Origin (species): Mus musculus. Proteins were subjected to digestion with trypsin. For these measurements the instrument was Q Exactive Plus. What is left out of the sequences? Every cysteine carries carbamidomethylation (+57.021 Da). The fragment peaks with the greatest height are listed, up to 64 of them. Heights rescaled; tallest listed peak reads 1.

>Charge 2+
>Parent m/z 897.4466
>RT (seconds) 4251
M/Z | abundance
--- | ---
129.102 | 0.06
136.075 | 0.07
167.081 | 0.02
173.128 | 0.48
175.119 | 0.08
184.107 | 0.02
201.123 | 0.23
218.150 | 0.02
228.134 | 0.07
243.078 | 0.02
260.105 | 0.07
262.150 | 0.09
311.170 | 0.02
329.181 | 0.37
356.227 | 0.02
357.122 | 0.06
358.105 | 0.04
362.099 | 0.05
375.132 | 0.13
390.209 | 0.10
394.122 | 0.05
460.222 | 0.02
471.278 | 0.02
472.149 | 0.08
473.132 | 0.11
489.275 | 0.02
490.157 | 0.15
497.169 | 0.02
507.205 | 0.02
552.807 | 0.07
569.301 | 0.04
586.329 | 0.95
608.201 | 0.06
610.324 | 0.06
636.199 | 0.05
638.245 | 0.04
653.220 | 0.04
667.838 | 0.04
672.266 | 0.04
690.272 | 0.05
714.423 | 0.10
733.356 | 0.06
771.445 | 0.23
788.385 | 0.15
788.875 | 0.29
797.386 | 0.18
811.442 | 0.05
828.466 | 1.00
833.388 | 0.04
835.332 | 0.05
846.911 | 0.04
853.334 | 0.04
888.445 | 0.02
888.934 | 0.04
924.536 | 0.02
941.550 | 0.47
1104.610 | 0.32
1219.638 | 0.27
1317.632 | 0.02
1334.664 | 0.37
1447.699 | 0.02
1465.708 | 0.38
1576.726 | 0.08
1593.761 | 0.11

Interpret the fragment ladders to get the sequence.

The precursor's neutral mass is 1792.879 Da, given m/z 897.4466 and charge 2+.

y ions read from the C-terminal end; the starting point is water plus a proton (19.018):
y1 175.119: +156.101 = R
y2 262.150: +87.031 = S
y3 390.209: +128.059 = Q
y4 489.275: +99.066 = V
y5 586.329: +97.054 = P
y6 714.423: +128.094 = K
y7 771.445: +57.022 = G
y8 828.466: +57.021 = G
y9 941.550: +113.084 = L/I
y10 1104.610: +163.060 = Y
y11 1219.638: +115.028 = D
y12 1334.664: +115.026 = D
y13 1465.708: +131.044 = M
y14 1593.761: +128.053 = Q
Step from the last y ion to MH+: 200.12 = a gap that could be L/I + S, or T + V

b series, reading in from the N-terminus, initial value a proton (1.007):
b2 201.123: +200.116 = a gap that could be L/I + S, or T + V
b3 329.181: +128.058 = Q
b4 460.222: +131.041 = M
b6 690.272: +230.050 = tentatively D + D
b7 853.334: +163.062 = Y

Result: {200.116}QMDDYLGGKPVQSR, incomplete where a mass is shown. L stands for leucine or isoleucine, which have the same mass.

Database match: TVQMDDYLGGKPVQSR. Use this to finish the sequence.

TV weighs 200.116, for the gap of 200.116.
Its calculated mass is 1792.878 Da, and the precursor gives 1792.879.

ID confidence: almost certain, 99%
Assignments: Y immonium = 136.075 | a2 = 173.128 | y1 = 175.119 | b2 = 201.123 | VQ internal = 228.134 | QM internal = 260.105 | y2 = 262.150 | b3-H2O = 311.170 | b3 = 329.181 | LGGK internal = 356.227 | MDD internal = 362.099 | QMD internal = 375.132 | y3 = 390.209 | DDY internal = 394.122 | b4 = 460.222 | y9(2+) = 471.278 | y4 = 489.275 | QMDD internal = 490.157 | DDYL internal = 507.205 | y10(2+) = 552.807 | y5-NH3 = 569.301 | y5 = 586.329 | y11(2+) = 610.324 | y12(2+) = 667.838 | b6-H2O = 672.266 | b6 = 690.272 | y6 = 714.423 | y13(2+) = 733.356 | y7 = 771.445 | y14-H2O(2+) = 788.385 | y14-NH3(2+) = 788.875 | y14(2+) = 797.386 | y8-NH3 = 811.442 | y8 = 828.466 | b7-H2O = 835.332 | y15(2+) = 846.911 | b7 = 853.334 | precursor-H2O(2+) = 888.445 | precursor-NH3(2+) = 888.934 | y9 = 941.550 | y10 = 1104.610 | y11 = 1219.638 | y12-NH3 = 1317.632 | y12 = 1334.664 | y13-H2O = 1447.699 | y13 = 1465.708 | y14-NH3 = 1576.726 | y14 = 1593.761